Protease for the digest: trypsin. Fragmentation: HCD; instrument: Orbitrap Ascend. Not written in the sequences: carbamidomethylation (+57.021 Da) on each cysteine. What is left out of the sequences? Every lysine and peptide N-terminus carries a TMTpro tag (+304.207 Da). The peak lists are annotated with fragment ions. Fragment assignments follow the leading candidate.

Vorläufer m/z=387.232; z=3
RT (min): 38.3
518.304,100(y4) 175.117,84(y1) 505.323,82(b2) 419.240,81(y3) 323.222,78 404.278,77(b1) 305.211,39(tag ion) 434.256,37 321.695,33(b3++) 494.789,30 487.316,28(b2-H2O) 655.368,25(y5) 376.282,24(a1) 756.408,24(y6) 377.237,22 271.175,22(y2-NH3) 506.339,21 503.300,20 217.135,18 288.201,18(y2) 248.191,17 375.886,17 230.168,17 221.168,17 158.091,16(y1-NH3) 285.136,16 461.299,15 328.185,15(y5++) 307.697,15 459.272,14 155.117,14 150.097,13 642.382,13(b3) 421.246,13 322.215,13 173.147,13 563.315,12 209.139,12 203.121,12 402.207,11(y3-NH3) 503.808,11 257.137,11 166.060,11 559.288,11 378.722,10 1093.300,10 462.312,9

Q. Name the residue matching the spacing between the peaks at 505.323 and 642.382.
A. A difference of 137.059 is observed; it matches histidine (H), residue mass 137.059.

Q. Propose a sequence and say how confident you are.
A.
#1 VTHVMIR (confidence 99%)

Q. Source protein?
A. Tyrosine-protein phosphatase non-receptor type 11 (PTPN11, Q06124, Homo sapiens), residues 167 to 173 (shared; other genes: 1).